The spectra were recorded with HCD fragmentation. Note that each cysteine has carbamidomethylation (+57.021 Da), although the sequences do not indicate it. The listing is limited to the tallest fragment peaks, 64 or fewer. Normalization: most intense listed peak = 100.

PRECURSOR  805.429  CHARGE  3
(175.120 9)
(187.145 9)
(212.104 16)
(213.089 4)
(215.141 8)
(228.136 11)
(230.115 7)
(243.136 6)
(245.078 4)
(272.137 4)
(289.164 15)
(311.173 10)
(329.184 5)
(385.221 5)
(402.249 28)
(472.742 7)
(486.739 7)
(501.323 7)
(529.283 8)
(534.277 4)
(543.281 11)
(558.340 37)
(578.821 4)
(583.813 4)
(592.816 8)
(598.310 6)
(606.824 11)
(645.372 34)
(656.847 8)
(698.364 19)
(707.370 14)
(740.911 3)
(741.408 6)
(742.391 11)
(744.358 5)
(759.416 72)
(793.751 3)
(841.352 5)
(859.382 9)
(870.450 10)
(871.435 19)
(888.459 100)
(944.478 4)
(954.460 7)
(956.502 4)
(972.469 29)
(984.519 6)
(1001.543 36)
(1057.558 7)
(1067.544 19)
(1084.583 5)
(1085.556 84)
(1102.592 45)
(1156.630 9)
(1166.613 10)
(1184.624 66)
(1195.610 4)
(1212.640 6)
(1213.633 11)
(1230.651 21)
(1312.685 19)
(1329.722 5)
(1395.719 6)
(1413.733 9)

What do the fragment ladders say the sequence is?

Charge 3+ and m/z 805.429 put the neutral mass of the precursor at 2413.265 Da.

y series read C-terminus first; origin at water plus a proton (19.018):
y1 175.120: +156.102 = R
y2 289.164: +114.044 = N
y3 402.249: +113.085 = L/I
y? 558.340: +156.091 = a gap that could be R, or G + V
y? 645.372: +87.032 = S
y? 759.416: +114.044 = N
y? 888.459: +129.043 = E
y? 1001.543: +113.084 = L/I
y? 1102.592: +101.049 = T
y? 1230.651: +128.059 = Q
y? 1329.722: +99.071 = V
MH+ minus the last y ion: 1084.55 = an unread stretch

For the b series, read from the N-terminus and start from a proton (1.007):
b2 245.078: +244.071 = a gap that could be D + E, or M(+15.99) + P
b? 744.358: +499.280 = an unread stretch
b? 859.382: +115.024 = D
b? 972.469: +113.087 = L/I
b? 1085.556: +113.087 = L/I
b? 1184.624: +99.068 = V
b? 1312.685: +128.061 = Q
b? 1413.733: +101.048 = T

These singly charged ions give only part of the sequence: [244.071][499.280]DLLVQTLENS[156.091]LNR. Read L as L or I.

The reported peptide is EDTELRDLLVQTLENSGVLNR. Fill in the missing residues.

ED weighs 244.070, for the gap of 244.071.
TELR weighs 499.275, for the gap of 499.280.
GV weighs 156.090, for the gap of 156.091.
Its calculated mass is 2413.245 Da, and the precursor gives 2413.265.

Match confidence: secure, 99%
Explained peaks: 175.12 is y1 | 187.15 is TL-CO internal | 212.10 is QT-H2O internal | 215.14 is TL internal | 228.14 is VQ internal | 230.12 is QT internal | 243.14 is EL internal | 245.08 is b2 | 272.14 is y2-NH3 | 289.16 is y2 | 311.17 is VQT-H2O internal | 329.18 is VQT internal | 385.22 is y3-NH3 | 402.25 is y3 | 486.74 is b8²⁺ | 534.28 is b9-H2O²⁺ | 543.28 is b9²⁺ | 558.34 is y5 | 583.81 is b10-H2O²⁺ | 592.82 is b10²⁺ | 606.82 is y11-H2O²⁺ | 645.37 is y6 | 656.85 is b11²⁺ | 698.36 is b12-H2O²⁺ | 707.37 is b12²⁺ | 741.41 is y7-H2O | 742.39 is y7-NH3 | 744.36 is b6 | 759.42 is y7 | 859.38 is b7 | 870.45 is y8-H2O | 871.44 is y8-NH3 | 888.46 is y8 | 944.48 is a8 | 954.46 is b8-H2O | 972.47 is b8 | 984.52 is y9-NH3 | 1001.54 is y9 | 1057.56 is a9 | 1067.54 is b9-H2O | 1084.58 is y10-H2O | 1085.56 is b9 | 1102.59 is y10 | 1156.63 is a10 | 1166.61 is b10-H2O | 1184.62 is b10 | 1212.64 is y11-H2O | 1213.63 is y11-NH3 | 1230.65 is y11 | 1312.69 is b11 | 1329.72 is y12 | 1395.72 is b12-H2O | 1413.73 is b12